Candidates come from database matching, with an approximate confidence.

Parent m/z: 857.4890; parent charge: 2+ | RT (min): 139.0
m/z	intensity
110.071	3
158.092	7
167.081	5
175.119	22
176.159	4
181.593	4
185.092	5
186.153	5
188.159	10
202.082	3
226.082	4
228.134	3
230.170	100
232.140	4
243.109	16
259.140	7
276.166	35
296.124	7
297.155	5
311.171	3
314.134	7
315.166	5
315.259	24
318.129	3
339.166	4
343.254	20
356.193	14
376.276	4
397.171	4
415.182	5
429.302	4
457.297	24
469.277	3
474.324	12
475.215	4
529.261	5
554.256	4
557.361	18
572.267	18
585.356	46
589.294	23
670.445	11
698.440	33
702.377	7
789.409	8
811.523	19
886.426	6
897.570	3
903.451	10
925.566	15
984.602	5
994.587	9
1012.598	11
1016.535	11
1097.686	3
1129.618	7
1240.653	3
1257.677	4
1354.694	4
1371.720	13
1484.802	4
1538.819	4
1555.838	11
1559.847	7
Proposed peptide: (tmt)-INQLLNSLPSETR
Confidence: 0.99
Chemical formula: C71[13C]4H129N20[15N]O24 | Monoisotopic mass: 1712.9624 Da | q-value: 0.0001
Annotation:
intact tag: 230.170
b3: 585.356
y2: 276.166
b4: 698.440
a1: 315.259
b2: 457.297
y5: 589.294
y1: 175.119
b1: 343.254
b5: 811.523
a3: 557.361
y5-NH3: 572.267
internal NQ: 243.109
b6: 925.566
internal NQL: 356.193
y12: 1371.720
a4: 670.445
b7: 1012.598
y9: 1016.535
y8: 903.451
b7-H2O: 994.587
y7: 789.409
internal PSE-H2O: 296.124
y6: 702.377
y10: 1129.618
y2-NH3: 259.140
y1-NH3: 158.092
internal PSE: 314.134
y8-NH3: 886.426
internal PS: 185.092
internal PSET: 415.182
internal LNS-H2O: 297.155
a7: 984.602
internal PS-H2O: 167.081
internal LNS: 315.166
y11: 1257.677
y12-NH3: 1354.694
a2: 429.302
y4-NH3: 475.215
internal NQLL: 469.277
internal NS: 202.082
a6: 897.570
internal LN: 228.134
internal SET: 318.129
y11-NH3: 1240.653

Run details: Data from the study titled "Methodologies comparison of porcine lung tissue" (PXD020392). Organism: Sus scrofa domesticus. Experimental condition: material: lung tissue; tmt mix: control and hydrogen sulfide inhalation lung samples; fraction: fraction 4. Digestion: trypsin. For these measurements the instrument was Orbitrap Fusion Lumos and fragmentation was done by HCD.